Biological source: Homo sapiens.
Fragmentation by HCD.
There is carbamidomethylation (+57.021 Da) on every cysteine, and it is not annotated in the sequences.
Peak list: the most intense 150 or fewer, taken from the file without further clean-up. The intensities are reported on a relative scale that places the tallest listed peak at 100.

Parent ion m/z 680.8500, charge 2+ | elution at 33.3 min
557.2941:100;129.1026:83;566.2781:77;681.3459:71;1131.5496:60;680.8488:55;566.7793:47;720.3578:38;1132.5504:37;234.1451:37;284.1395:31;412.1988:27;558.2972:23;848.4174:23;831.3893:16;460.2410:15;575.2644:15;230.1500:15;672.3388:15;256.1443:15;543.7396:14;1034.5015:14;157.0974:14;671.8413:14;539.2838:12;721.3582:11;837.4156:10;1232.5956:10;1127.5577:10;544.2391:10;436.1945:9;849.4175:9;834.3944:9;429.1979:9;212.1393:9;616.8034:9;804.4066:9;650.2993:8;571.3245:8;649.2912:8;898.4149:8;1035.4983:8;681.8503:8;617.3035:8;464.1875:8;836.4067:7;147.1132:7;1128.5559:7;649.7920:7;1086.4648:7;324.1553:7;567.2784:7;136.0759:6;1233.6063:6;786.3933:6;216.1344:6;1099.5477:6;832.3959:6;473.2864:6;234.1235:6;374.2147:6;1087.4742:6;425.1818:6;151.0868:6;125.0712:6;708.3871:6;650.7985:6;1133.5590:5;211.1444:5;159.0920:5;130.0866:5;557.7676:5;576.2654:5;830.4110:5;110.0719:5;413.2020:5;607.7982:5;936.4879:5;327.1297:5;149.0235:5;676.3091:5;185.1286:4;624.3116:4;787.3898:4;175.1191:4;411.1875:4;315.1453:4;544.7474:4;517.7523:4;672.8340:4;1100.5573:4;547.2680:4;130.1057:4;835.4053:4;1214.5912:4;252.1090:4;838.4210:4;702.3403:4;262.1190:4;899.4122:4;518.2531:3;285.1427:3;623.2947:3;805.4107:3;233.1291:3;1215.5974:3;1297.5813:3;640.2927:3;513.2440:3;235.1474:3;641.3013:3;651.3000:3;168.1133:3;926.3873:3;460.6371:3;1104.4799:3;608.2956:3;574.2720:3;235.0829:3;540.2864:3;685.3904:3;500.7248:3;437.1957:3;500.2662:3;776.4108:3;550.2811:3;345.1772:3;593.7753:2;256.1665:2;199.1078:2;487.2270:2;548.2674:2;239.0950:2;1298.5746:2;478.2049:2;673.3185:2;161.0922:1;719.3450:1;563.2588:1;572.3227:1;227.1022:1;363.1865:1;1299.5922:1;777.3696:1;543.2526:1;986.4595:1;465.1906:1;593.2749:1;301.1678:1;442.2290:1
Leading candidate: KTPWQYPPESK, firm, 99%
Formula: C64H93N15O18; Error: +2.3 ppm; Protein match: 2-hydroxyacyl-CoA lyase 1 (HACL1, Q9UJ83); Taxon: Homo sapiens; Order not fixed by the main ion series: none
Peak annotations:
  147.1132 y1
  234.1451 y2
  363.1865 y3
  460.2410 y4
  557.2941 y5
  720.3578 y6
  848.4174 y7
  1034.5015 y8
  517.7523 y8++
  1131.5496 y9
  566.2781 y9++
  1232.5956 y10
  616.8034 y10++
  230.1500 b2
  804.4066 b6
  1127.5577 b9
  1214.5912 b10
  607.7982 b10++
  129.1026 y1-H2O
  130.0866 y1-NH3
  216.1344 y2-H2O
  345.1772 y3-H2O
  442.2290 y4-H2O
  539.2838 y5-H2O
  830.4110 y7-H2O
  831.3893 y7-NH3
  557.7676 y9-NH3++
  212.1393 b2-H2O
  624.3116 b5-NH3
  786.3933 b6-H2O
  776.4108 a6
  671.8413 parent-H2O++
  672.3388 parent-NH3++
  680.8488 parent++
  199.1078 internal TP
  227.1022 internal PE
  256.1443 internal PW-CO
  284.1395 internal PW
  315.1453 internal WQ
  324.1553 internal PPE
  411.1875 internal PPES
  412.1988 internal PWQ
  513.2440 internal TPWQ
  575.2644 internal PWQY
  136.0759 Imm-Y
  159.0920 Imm-W
  130.1057 y1-H2O 13C
  235.1474 y2 13C
  285.1427 internal PW 13C
  413.2020 internal PWQ 13C
  518.2531 y8++ 13C
  540.2864 y5-H2O 13C
  558.2972 y5 13C
  566.7793 y9++ 13C
  567.2784 y9++ 13C2
  576.2654 internal PWQY 13C
  608.2956 b10++ 13C
  617.3035 y10++ 13C
  681.3459 parent++ 13C
  681.8503 parent++ 13C2
  721.3582 y6 13C
  787.3898 b6-H2O 13C
  805.4107 b6 13C
  832.3959 y7-NH3 13C
  849.4175 y7 13C
  1035.4983 y8 13C
  1128.5559 b9 13C
  1132.5504 y9 13C
  1133.5590 y9 13C2
  1215.5974 b10 13C
  1233.6063 y10 13C